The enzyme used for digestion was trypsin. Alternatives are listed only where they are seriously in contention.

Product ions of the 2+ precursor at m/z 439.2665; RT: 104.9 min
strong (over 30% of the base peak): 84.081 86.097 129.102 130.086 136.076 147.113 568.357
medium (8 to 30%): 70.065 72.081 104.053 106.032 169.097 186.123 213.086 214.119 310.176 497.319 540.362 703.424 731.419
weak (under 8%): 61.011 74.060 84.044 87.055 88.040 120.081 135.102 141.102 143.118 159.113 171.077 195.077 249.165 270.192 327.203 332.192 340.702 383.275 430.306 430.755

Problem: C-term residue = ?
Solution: That is lysine (K).

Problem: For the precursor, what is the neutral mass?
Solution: 876.518 Da, where the mass equals 2 times (m/z − 1.00728).

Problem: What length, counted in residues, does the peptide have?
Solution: The peptide has 7 residues.

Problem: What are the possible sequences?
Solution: RLINAYK
Confidence in the match: strong, 90%
Runners-up: nothing close

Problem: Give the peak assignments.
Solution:
y1: 147.113
y2: 310.176
b2: 270.192
b3: 383.275
b4: 497.319
b4(2+): 249.165
b5: 568.357
b6: 731.419
y1-18: 129.102
y1-17: 130.086
a5: 540.362
a6: 703.424
precursor-17(2+): 430.755
imm K-17: 84.081
imm L/I: 86.097
imm N: 87.055
imm Y: 136.076

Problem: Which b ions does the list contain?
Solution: b2, b3, b4, b5 and b6.